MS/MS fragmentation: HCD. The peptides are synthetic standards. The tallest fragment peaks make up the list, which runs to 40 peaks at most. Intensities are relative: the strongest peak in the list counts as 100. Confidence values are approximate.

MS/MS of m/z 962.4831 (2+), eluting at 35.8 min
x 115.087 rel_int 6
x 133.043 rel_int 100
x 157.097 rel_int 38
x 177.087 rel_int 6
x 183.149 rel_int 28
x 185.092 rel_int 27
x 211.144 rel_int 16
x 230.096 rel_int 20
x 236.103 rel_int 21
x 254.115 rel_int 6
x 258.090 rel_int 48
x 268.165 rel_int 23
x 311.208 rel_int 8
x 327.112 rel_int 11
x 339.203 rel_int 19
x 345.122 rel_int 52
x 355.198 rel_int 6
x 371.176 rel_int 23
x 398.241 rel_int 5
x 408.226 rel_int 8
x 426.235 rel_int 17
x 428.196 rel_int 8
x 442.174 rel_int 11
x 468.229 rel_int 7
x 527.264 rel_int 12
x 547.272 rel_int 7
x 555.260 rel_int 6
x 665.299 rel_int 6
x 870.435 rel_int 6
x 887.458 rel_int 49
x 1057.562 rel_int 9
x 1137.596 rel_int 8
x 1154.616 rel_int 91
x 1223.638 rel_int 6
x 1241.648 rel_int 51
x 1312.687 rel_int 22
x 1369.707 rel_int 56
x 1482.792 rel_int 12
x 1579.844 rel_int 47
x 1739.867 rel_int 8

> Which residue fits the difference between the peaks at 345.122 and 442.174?
The two peaks differ by 97.052; this matches proline (P), residue mass 97.053.

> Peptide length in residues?
Residues: 20.

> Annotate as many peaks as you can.
y2+ +SA 177.09 | y6+ 547.27 | y9+ +PRS 887.46 | y11+ +GL 1057.56 | y12+ +P 1154.62 | y13+ +S 1241.65 | y14+ +A 1312.69 | y15+ +G 1369.71 | y16+ +L 1482.79 | y17+ +P 1579.84 | y18+ +C[Carbamidomethyl] 1739.87 | y18++ 870.44 | b2+ +SP 185.09 | b3+ +C[Carbamidomethyl] 345.12 | b4+ +P 442.17 | b5+ +L 555.26 | y12-NH3+ 1137.60 | y13-H2O+ 1223.64 | b3-H2O+ 327.11 | a2+ 157.10 | a5+ 527.26 | internal PL-CO 183.15 | internal PL 211.14 | internal PC[Carbamidomethyl]-CO 230.10 | internal PC[Carbamidomethyl] 258.09 | internal PLG 268.17 | internal PLGA 339.20 | internal SPGL 355.20 | internal C[Carbamidomethyl]PL 371.18 | internal PLGAS 426.24 | internal C[Carbamidomethyl]PLG 428.20 | internal PC[Carbamidomethyl]PL 468.23 | C(cam) immonium 133.04

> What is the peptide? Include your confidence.
SPC[Carbamidomethyl]PLGASPGLPRSPVSSSA
Conf.: 99%

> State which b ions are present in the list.
b2, b3, b4 and b5.

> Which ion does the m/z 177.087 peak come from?
mz=177.087; ion=y2+; description=the last 2 residues (SA), charge 1+

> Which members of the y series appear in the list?
y2, y6, y9, y11, y12, y13, y14, y15, y16, y17 and y18.

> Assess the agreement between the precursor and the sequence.
Calc. m/z 962.4833, error -0.2 ppm.